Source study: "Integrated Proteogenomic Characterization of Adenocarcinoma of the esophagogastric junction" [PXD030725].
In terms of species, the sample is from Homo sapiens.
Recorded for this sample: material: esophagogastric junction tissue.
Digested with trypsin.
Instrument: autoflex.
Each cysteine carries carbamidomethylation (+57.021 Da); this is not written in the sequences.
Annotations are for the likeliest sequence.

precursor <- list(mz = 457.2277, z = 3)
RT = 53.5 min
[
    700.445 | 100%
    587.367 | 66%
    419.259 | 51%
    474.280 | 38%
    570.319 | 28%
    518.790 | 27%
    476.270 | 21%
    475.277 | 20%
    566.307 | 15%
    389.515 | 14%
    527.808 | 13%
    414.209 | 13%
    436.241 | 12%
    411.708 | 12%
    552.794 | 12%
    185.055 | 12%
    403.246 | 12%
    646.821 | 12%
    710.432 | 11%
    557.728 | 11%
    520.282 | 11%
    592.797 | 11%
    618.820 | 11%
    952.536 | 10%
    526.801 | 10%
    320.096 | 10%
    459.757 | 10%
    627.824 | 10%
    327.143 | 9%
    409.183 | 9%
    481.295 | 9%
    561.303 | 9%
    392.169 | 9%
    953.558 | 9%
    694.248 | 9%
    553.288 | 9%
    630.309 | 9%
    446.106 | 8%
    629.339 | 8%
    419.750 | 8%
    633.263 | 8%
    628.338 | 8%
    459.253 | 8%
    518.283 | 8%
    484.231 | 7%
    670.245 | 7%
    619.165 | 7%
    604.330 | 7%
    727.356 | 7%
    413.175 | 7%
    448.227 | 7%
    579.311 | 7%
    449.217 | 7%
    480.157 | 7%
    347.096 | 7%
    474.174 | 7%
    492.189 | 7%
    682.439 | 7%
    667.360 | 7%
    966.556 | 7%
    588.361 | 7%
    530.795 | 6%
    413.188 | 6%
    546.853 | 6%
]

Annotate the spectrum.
{"y5": 700.445, "y4": 587.367, "y6++": 419.259, "y3": 474.280, "y9++": 570.319, "y10-H2O++": 618.820, "y8++": 526.801, "y10++": 627.824, "b7++": 392.169, "y8-NH3++": 518.283, "b6": 670.245}

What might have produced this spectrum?
DDSTNHLLLWR
Confidence in the match: 99%

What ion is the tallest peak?
That peak, m/z 700.445, is y5: the last 5 residues (LLLWR), charge 1+.

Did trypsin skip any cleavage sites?
None were missed.